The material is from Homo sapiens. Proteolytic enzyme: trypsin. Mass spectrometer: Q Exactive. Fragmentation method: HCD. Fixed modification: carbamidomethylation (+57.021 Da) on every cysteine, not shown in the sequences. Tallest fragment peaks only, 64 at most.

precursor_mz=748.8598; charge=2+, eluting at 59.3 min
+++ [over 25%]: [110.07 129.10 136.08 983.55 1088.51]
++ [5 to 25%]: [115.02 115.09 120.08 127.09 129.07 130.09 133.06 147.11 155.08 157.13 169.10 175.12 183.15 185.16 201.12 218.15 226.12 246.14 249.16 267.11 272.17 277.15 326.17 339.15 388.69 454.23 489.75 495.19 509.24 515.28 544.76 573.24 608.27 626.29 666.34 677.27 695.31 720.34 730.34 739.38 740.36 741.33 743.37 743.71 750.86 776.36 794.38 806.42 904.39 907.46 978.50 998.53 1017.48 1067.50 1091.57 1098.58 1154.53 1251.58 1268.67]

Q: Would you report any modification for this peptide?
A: Negative.

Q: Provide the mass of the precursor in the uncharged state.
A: It is 1495.705 Da, since (m/z − 1.00728) × 2 gives that value.

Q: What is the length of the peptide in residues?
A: The peptide is 13 residues long.

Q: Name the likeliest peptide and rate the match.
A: {"AYHNSPAYLAYIN": "99%"}

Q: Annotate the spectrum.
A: 110.07 imm. H, 133.06 y1, 136.08 imm. Y, 246.14 y2, 509.24 b9++, 544.76 b10++, 573.24 b5, 626.29 b11++, 741.33 b7, 904.39 b8, 907.46 y8-NH3, 1017.48 b9, 1088.51 b10, 1251.58 b11

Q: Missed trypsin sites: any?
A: No, none.

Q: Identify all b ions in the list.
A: b5, b7, b8, b9, b10 and b11.

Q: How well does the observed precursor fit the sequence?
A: The error is -3.0 ppm relative to the theoretical m/z of 748.8621.

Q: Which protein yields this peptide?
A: SWI/SNF-related matrix-associated actin-dependent regulator of chromatin subfamily E member 1 (SMARCE1, Q969G3), residues 132 to 144.